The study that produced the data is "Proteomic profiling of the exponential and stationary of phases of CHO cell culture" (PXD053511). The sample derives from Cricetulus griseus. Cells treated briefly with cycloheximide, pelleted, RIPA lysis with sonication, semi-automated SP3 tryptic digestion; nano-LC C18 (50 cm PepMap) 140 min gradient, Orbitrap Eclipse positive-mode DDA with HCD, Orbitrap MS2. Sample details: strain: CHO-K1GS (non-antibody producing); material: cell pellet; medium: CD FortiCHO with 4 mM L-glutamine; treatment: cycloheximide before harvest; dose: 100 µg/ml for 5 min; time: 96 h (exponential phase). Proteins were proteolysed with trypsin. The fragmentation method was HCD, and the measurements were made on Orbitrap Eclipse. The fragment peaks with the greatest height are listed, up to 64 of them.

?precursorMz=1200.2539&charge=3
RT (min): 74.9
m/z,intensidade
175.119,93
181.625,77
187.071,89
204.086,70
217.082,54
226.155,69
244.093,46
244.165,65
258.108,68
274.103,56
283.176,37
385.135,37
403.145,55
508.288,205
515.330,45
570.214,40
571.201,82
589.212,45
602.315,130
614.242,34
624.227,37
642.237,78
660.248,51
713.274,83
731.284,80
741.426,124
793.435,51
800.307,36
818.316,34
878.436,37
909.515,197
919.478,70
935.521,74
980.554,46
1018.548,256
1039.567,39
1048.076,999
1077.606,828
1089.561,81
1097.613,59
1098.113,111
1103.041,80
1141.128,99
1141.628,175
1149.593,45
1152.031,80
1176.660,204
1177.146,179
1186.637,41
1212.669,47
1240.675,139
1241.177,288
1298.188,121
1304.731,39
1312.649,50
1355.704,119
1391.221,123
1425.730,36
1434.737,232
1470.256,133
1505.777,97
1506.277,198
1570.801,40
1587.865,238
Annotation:
175.119 y1
515.330 y4
741.426 y6
909.515 y8
980.554 y9
1077.606 y10
1304.731 y12
1587.865 y14
935.521 y17^2+
1048.076 y20^2+
1097.613 y21^2+
1141.128 y22^2+
1240.675 y25^2+
1298.188 y26^2+
1355.704 y27^2+
1391.221 y28^2+
1434.737 y29^2+
1470.256 y30^2+
1505.777 y31^2+
217.082 b2
274.103 b3
403.145 b4
589.212 b6
660.248 b7
731.284 b8
818.316 b9
1039.567 y20-NH3^2+
1425.730 y29-H2O^2+
385.135 b4-H2O
571.201 b6-H2O
642.237 b7-H2O
713.274 b8-H2O
800.307 b9-H2O
187.071 internal EG
226.155 internal PK
244.093 internal GEG
258.108 internal GEA
283.176 internal GPK
508.288 internal PGAGPK
1098.113 y21^2+ M+1
1141.628 y22^2+ M+1
1241.177 y25^2+ M+1
1506.277 y31^2+ M+1
Suggested sequence: SEGEGEAASADDGAASVPGAGPKPWQVPAPAPEVQIR
How sure: 0.99
Chemical formula: C155H240N44O55; Error: +1.8 ppm; Matched intensity: 77%; Bonds covered: 22 of 36; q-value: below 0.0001; Neutral mass: 3597.740 Da; Stretches of unproven order: S1-E2, G5-E6, G13-A15, P18-A20, G21-K23, P24-W25, Q26-V27, P30-A31, P32-E33, V34-I36